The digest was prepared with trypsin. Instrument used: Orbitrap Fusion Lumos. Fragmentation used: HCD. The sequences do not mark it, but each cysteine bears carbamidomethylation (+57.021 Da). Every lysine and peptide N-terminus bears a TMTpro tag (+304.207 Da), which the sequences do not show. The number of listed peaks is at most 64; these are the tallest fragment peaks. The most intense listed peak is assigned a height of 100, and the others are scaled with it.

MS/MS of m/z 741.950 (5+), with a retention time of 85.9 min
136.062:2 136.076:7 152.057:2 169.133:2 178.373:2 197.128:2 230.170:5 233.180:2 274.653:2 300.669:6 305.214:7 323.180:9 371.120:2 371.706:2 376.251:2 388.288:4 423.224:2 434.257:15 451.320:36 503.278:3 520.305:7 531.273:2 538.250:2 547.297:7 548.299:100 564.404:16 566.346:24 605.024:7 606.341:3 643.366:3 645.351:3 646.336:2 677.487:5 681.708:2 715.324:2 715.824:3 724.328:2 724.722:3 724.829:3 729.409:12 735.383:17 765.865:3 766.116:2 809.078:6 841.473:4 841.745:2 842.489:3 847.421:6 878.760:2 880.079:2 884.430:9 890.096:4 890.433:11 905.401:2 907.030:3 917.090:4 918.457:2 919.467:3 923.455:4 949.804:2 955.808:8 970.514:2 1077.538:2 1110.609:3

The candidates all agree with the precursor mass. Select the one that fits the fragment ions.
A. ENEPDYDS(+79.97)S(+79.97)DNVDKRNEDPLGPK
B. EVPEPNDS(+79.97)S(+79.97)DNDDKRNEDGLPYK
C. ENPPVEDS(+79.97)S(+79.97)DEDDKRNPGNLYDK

Answer: C
Count the b and y ions that match: 3 for A, 4 for B and 15 for C.

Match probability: 99%
Fragment annotation: 136.076: imm(Y), 169.133: internal PV-CO, 197.128: internal PV, 305.214: intact tag, 423.224: internal PPVE, 434.257: b1, 451.320: y1, 520.305: a2, 531.273: b2-NH3, 538.250: internal PPVED, 547.297: y7-NH3^2+, 548.299: b2, 566.346: y2, 605.024: y10^3+, 643.366: y11^3+, 645.351: b3, 681.708: y12^3+, 724.722: y13^3+, 729.409: y3, 841.473: b5, 842.489: y4, 907.030: y10^2+, 970.514: b6, 1110.609: y7